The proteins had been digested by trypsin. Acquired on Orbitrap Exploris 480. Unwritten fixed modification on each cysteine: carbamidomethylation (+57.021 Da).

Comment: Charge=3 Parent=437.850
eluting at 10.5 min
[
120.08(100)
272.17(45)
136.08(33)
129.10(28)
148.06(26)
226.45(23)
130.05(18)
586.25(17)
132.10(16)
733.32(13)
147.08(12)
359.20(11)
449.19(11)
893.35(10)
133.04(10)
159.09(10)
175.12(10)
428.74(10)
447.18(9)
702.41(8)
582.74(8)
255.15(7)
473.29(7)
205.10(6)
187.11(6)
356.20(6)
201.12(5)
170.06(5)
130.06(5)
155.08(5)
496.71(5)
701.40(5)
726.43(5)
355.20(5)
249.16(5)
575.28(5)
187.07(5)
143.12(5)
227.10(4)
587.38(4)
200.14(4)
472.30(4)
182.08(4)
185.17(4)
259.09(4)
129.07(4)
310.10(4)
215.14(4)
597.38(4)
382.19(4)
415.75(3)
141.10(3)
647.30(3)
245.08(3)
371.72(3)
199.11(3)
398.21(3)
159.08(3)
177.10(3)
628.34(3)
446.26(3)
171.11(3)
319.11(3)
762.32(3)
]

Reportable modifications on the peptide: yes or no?
None to report.

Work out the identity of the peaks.
| m/z | ion |
|---|---|
| 120.08 | immonium F |
| 586.25 | y4 |
| 733.32 | y5 |
| 449.19 | y3 |
| 893.35 | y6 |
| 133.04 | immonium C(cam) |
| 175.12 | y1 |
| 447.18 | y6++ |
| 582.74 | y9++ |
| 205.10 | b2 |
| 496.71 | y7++ |
| 177.10 | a2 |

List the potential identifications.
FGDVCFHCNR
Conf.: 99%
Other candidates: -

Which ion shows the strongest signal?
Ion: immonium F. m/z: 120.08. Corresponds to the immonium ion of phenylalanine.

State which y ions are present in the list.
y1, y3, y4, y5, y6, y7 and y9.